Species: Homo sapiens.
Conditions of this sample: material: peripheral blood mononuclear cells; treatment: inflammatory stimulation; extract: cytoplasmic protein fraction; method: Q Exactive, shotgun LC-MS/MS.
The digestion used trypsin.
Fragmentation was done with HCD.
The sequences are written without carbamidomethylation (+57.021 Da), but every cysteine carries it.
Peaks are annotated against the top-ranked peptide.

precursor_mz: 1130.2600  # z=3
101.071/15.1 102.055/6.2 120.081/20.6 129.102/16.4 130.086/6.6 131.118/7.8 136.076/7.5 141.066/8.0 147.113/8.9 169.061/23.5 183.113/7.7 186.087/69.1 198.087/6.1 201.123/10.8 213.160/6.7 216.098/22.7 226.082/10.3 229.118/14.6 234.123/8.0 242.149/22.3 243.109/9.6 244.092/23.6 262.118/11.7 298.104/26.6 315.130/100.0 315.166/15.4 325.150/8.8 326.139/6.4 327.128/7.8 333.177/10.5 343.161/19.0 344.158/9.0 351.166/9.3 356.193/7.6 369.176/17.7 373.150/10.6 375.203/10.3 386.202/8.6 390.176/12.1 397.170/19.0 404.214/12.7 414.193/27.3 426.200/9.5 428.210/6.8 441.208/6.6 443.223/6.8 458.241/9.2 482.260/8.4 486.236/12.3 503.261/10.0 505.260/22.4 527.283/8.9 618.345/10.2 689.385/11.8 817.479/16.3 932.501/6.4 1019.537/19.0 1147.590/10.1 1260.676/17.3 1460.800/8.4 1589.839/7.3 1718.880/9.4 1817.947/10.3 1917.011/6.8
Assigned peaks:
m/z 101.071: immonium Q
m/z 102.055: immonium E
m/z 120.081: immonium F
m/z 129.102: y1-H2O
m/z 130.086: y1-NH3
m/z 147.113: y1
m/z 169.061: b2-NH3
m/z 183.113: internal-SI-H2O
m/z 186.087: b2
m/z 198.087: internal-QS-H2O
m/z 201.123: internal-SI
m/z 213.160: internal-VL
m/z 216.098: internal-QS
m/z 226.082: internal-NE-H2O
m/z 229.118: internal-EV
m/z 234.123: internal-NF-CO
m/z 242.149: internal-LQ
m/z 243.109: internal-QN
m/z 244.092: internal-NE
m/z 262.118: internal-NF
m/z 298.104: b3-NH3
m/z 315.130: b3
m/z 315.166: y3-H2O
m/z 325.150: internal-NEV-H2O
m/z 333.177: y3
m/z 343.161: internal-NEV
m/z 344.158: internal-QSQ
m/z 356.193: internal-LQN
m/z 375.203: internal-NFL
m/z 386.202: y4-H2O
m/z 390.176: internal-QNF
m/z 397.170: b4-NH3
m/z 404.214: y4
m/z 414.193: b4
m/z 443.223: internal-QSQV
m/z 458.241: y9-NH3 2+
m/z 503.261: internal-LQNF
m/z 505.260: y5
m/z 527.283: b5
m/z 618.345: y6
m/z 689.385: y7
m/z 817.479: y8
m/z 932.501: y9
m/z 1019.537: y10
m/z 1147.590: y11
m/z 1260.676: y12
m/z 1460.800: y14
m/z 1589.839: y15
m/z 1718.880: y16
m/z 1817.947: y17
m/z 1917.011: y18
Candidate: ANEVLQNFLQSQVVVEESILQSDKALTAGEK via the M+1 peak
Probability: 80%
Lower-ranked matches: ANEVLQN[Deamidated]FLQSQVVVEESILQSDKALTAGEK (5%)
A deamidated peptide is hard to tell from a heavier isotope of the unmodified one.
From protein: Guanylate-binding protein 4 (GBP4, Q96PP9) | Neutral mass: 3387.758 Da (M+1 peak)